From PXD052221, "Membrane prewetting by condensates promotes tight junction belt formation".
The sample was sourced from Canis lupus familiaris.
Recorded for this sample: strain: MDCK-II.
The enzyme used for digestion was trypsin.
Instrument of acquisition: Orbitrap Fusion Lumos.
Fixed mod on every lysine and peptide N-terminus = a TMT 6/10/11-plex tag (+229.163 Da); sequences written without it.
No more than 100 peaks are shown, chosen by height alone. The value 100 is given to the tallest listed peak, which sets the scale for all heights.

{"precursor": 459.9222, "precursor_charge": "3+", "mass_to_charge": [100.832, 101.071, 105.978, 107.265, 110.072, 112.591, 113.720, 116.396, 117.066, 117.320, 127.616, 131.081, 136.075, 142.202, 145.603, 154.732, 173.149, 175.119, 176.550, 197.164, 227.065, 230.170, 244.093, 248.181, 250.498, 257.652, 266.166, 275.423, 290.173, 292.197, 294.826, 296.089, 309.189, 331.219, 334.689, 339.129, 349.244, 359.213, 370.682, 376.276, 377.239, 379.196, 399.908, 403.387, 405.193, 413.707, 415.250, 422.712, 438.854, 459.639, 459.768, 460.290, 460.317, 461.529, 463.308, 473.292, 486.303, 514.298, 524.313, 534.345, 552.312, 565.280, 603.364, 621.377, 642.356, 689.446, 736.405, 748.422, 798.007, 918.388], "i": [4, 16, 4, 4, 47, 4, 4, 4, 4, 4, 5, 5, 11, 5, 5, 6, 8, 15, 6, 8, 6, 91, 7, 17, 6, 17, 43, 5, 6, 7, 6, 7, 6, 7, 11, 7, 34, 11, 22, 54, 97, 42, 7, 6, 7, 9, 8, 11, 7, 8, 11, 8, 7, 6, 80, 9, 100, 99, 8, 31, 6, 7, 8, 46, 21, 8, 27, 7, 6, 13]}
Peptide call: FHQDSASK
Reliability: near certain
Modified residues: only the fixed ones | Elemental formula: C55[13C]8H98N14[15N]2O18 | Precursor error: -0.5 ppm | Explained intensity: 69% | Cleavages seen: 7 of 7 | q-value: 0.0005 | Order taken from the database: none
Fragment matches: 376.276 y1, 463.308 y2, 534.345 y3, 621.377 y4, 736.405 y5, 377.239 b1, 514.298 b2, 257.652 b2++, 642.356 b3, 379.196 b4++, 422.712 b5++, 603.364 y4-H2O, 370.682 b4-NH3++, 413.707 b5-H2O++, 349.244 a1, 486.303 a2, 244.093 int QD, 101.071 imm Q, 110.072 imm H, 230.170 tag ion